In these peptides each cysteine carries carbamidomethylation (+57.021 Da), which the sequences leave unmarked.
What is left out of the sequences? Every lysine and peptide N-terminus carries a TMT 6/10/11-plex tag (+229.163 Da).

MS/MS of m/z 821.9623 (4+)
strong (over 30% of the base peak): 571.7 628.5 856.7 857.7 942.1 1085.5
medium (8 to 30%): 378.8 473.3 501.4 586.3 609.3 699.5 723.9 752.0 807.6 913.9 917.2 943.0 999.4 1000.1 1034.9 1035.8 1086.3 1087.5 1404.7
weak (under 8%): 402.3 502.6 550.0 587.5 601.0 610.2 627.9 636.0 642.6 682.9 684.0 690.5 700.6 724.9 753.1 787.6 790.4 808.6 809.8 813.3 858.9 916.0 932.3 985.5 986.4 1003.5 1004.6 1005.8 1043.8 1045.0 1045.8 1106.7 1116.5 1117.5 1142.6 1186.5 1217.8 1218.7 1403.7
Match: DGALLGCSLTADGLPLHFFIQTVRPK
Assignment confidence: firm, 99%
Not ruled out: none close
Molecular formula: C144[13C]8H244N36[15N]2O40S | Calculated mass: 3283.8157 Da | Mass error: +1.3 ppm | Bonds covered: 10 of 25 | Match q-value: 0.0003 | Source protein: Myogenesis-regulating glycosidase (MYORG, Q6NSJ0) | Protein positions: 128-153 | Protein's organism: Homo sapiens | Measured neutral mass: 3283.820 Da
Fragment ions:
* 378.8 = b6(2+)
* 402.3 = b2
* 473.3 = y2 or b3
* 586.3 = b4
* 628.5 = y14(3+)
* 682.9 = y9(2+)
* 699.5 = b5
* 700.6 = b5+i
* 723.9 = y17(3+)
* 787.6 = b14(2+)
* 856.7 = y12(2+)
* 985.5 = b8-H2O
* 986.4 = b8-H2O+i
* 999.4 = y15(2+)
* 1003.5 = b8
* 1034.9 = y16(2+) or b18(2+)
* 1085.5 = y17(2+)
* 1116.5 = b9
* 1117.5 = b9+i
* 1403.7 = b12

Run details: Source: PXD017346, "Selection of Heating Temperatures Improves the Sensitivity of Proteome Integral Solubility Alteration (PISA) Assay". Taxonomy: Homo sapiens. Experimental condition: material: cell line lysate. The sample was digested using trypsin. Spectra were recorded on Orbitrap Fusion using CID fragmentation. The fragment scans are low resolution (about ±0.5 m/z).